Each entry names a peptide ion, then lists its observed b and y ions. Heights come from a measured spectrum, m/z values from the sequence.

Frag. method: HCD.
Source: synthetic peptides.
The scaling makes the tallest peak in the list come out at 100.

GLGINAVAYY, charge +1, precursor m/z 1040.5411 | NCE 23
```text
341.218	5 "b4",
345.145	3 "y2",
416.182	2 "y3",
455.261	17 "b5",
515.250	3 "y4",
526.298	34 "b6",
586.287	4 "y5",
625.367	90 "b7",
696.404	79 "b8",
700.330	10 "y6",
859.467	100 "b9",
870.436	5 "y8"
```

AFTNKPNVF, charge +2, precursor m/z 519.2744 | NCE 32
```text
166.086	100 "y1",
219.113	48 "b2",
265.155	14 "y2",
320.160	8 "b3",
379.198	4 "y3",
410.222	2 "y7(2+)",
476.250	82 "y4",
562.298	3 "b5",
604.345	26 "y5",
718.388	27 "y6",
773.394	28 "b7",
819.436	90 "y7",
872.462	14 "b8",
966.504	4 "y8"
```

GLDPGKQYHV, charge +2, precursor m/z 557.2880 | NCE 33
```text
171.113	26 "b2",
255.145	15 "y2",
286.140	12 "b3",
337.685	1 "y5(2+)",
366.195	2 "y6(2+)",
414.722	100 "y7(2+)",
418.208	6 "y3",
472.235	9 "y8(2+)",
498.749	3 "b9(2+)",
546.267	6 "y4",
674.362	5 "y5",
696.367	3 "b7",
731.383	17 "y6",
828.436	44 "y7",
859.431	7 "b8",
943.463	7 "y8"
```

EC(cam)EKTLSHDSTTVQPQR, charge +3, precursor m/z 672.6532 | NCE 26
```text
175.119	19 "y1",
290.081	21 "b2",
400.230	75 "y3",
493.224	17 "b8(2+)",
528.289	58 "y4",
550.737	68 "b9(2+)",
584.789	29 "y10(2+)",
594.253	32 "b10(2+)",
627.357	60 "y5",
628.305	41 "y11(2+)",
644.777	14 "b11(2+)",
695.301	16 "b12(2+)",
728.405	79 "y6",
735.371	60 "y13(2+)",
744.835	29 "b13(2+)",
799.418	38 "y14(2+)",
808.865	42 "b14(2+)",
829.453	62 "y7",
863.940	66 "y15(2+)",
916.485	100 "y8",
1031.512	76 "y9"
```

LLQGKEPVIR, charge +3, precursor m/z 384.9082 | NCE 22
```text
175.119	6 "y1",
227.175	31 "b2",
242.666	19 "y4(2+)",
288.203	11 "y2",
335.200	5 "b6(2+)",
355.234	3 "b3",
371.235	3 "y6(2+)",
383.727	3 "b7(2+)",
387.271	6 "y3",
399.745	31 "y7(2+)",
463.775	100 "y8(2+)",
484.324	42 "y4",
520.317	69 "y9(2+)",
613.367	10 "y5",
669.393	3 "b6",
741.462	2 "y6",
798.483	6 "y7"
```